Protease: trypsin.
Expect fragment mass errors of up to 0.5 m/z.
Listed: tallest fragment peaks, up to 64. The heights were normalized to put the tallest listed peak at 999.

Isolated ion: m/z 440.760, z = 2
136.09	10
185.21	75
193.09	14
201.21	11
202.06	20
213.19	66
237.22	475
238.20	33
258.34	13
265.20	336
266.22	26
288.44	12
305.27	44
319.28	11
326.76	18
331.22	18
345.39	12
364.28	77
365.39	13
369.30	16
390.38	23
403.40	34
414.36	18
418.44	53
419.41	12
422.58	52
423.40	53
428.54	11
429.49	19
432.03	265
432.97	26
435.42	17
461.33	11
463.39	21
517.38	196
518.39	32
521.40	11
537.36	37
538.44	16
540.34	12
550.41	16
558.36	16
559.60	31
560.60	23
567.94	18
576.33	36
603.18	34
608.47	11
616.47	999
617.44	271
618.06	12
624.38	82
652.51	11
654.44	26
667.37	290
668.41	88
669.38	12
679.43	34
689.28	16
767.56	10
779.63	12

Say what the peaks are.
a2 = 237.22 | b2 = 265.20 | y3 = 305.27 | b3 = 364.28 | b3 isotope = 365.39 | y7 2+ = 390.38 | y4 = 418.44 | y4 isotope = 419.41 | precursor-H2O 2+ = 432.03 | b4 = 463.39 | y5 = 517.38 | y5 isotope = 518.39 | b5 = 576.33 | y6 = 616.47 | y6 isotope = 617.44

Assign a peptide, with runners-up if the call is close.
* TYVVLGTK, probability 99%

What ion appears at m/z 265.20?
m/z 265.20 represents b2, namely the first 2 residues (TY), charge 1+.